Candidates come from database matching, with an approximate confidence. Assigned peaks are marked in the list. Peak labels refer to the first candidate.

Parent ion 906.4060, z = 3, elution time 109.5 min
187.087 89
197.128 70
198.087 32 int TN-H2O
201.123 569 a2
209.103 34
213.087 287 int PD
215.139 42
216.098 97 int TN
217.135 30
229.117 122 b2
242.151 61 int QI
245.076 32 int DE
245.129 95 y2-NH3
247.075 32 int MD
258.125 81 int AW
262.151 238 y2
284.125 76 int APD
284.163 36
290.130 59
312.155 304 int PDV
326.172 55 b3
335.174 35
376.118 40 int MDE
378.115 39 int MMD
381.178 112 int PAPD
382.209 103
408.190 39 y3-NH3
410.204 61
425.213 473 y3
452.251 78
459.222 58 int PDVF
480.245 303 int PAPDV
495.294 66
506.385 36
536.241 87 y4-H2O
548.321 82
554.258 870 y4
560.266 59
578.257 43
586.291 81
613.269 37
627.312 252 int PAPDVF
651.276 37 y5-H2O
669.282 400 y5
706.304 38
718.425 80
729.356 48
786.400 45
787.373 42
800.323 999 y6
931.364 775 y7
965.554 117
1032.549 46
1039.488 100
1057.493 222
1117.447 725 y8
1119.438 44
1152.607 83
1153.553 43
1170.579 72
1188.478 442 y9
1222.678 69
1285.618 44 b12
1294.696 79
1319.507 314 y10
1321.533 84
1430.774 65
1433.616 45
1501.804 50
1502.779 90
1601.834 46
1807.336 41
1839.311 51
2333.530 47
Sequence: DIPAPDVFTNSQIMAWMMDEYSR
Probability: 99%
Alternatives: none found
Mods: none; Molecular formula: C119H177N29O38S3; Precursor mass error: -0.4 ppm; Explained intensity: 75%; Backbone bonds with an ion: 12 of 22; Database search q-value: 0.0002; Protein: Glutamate dehydrogenase (gudB, A0A0B6AD81); Position in protein: 153-175; Protein's organism: Priestia megaterium; Order taken from the database: D1-I2, A4-Q12, S22-R23

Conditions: Origin (species): Priestia megaterium NBRC 15308 = ATCC 14581. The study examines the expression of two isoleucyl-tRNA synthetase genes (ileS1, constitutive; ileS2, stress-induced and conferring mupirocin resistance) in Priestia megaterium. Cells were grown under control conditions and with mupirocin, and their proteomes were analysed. The sample: strain: NBRC 15308 (ATCC 14581). Protein digestion was performed with trypsin. The mass spectrometer was Q Exactive.